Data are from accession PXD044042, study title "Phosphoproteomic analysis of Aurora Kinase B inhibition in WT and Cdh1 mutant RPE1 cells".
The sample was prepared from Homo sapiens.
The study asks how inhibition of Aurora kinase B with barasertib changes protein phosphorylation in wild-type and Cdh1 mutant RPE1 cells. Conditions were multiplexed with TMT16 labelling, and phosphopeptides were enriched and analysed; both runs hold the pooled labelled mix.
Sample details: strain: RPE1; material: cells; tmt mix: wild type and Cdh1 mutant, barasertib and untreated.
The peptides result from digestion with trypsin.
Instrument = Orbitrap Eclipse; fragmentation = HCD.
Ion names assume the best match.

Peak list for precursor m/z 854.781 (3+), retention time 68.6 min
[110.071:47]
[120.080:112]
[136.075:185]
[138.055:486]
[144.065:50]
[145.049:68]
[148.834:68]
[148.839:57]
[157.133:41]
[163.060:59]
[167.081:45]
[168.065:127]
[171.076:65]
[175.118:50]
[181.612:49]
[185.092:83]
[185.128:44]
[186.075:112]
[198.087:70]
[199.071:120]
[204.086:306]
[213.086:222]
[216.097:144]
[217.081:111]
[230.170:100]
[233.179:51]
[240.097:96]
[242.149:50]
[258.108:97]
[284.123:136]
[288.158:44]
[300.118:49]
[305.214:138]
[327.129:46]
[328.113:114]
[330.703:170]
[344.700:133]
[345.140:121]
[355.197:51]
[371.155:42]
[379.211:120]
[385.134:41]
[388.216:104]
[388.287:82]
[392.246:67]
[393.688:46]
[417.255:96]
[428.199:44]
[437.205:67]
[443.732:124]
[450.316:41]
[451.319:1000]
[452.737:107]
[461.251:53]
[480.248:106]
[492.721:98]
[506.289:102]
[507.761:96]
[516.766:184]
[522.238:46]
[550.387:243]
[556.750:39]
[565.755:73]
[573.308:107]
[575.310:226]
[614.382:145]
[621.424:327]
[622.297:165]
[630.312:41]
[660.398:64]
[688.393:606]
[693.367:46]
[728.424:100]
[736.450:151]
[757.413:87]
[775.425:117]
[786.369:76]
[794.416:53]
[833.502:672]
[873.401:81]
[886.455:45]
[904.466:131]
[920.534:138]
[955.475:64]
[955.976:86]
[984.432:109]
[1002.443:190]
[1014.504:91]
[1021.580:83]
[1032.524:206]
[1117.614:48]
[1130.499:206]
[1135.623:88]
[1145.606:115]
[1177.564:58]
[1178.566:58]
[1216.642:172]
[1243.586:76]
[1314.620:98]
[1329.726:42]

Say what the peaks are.
157.133: int LA-CO
167.081: int SP-H2O
185.092: int SP
185.128: int LA
198.087: int NT-H2O
199.071: int SE-H2O
213.086: int PD
216.097: int NT
217.081: int SE
240.097: int EQ-H2O
242.149: int QL
258.108: int EQ
284.123: int PDA
300.118: int SPD
305.214: intact tag
327.129: int SEQ-H2O
345.140: int SEQ
371.155: int SPDA
392.246: b1
417.255: y5²⁺
451.319: y1
506.289: b2
550.387: y2
575.310: b3-H3PO4
621.424: y3
688.393: b4-H3PO4
736.450: y4
775.425: b5-H3PO4
786.369: b4
833.502: y5
873.401: b5
904.466: b6-H3PO4
920.534: y6
984.432: b6-H2O
1002.443: b6
1021.580: y7
1032.524: b7-H3PO4
1117.614: y8-H2O
1130.499: b7
1135.623: y8
1145.606: b8-H3PO4
1216.642: b9-H3PO4
1243.586: b8
1314.620: b9
1329.726: b10-H3PO4

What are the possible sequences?
(tmtpro)-SNS(ph)LSEQLAINTSPDAVK(tmtpro) [98%]

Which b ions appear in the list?
b1, b2, b4, b5, b6, b7, b8 and b9.